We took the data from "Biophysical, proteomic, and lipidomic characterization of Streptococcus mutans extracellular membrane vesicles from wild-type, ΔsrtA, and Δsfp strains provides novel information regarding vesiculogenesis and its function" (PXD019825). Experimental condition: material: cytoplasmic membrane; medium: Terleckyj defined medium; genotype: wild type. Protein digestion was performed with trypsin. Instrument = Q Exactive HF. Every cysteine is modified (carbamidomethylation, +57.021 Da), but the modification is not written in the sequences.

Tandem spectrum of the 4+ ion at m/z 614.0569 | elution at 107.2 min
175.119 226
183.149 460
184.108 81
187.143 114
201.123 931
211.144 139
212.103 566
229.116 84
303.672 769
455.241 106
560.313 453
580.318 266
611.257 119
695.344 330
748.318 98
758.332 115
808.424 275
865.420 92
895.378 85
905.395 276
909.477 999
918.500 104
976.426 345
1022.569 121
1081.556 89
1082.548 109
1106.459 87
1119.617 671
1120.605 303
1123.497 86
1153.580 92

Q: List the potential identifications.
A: DIMNHFFAFPNPITLDNYKR, 99%

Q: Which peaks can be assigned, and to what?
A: 909.48 is y_7, 201.12 is a_2, 1119.62 is y_9, 212.10 is internal PN, 183.15 is internal PI-CO, 560.31 is y_9²⁺, 976.43 is b_8, 695.34 is y_5, 905.40 is b_7, 808.42 is y_6, 580.32 is y_4, 175.12 is y_1, 211.14 is internal PI, 1022.57 is y_8, 611.26 is b_5, 758.33 is b_6, 455.24 is y_7²⁺, 1106.46 is b_9-NH3, 1123.50 is b_9, 229.12 is b_2, 184.11 is internal PN-CO

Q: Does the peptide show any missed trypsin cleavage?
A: Count: 1. Location: after K19.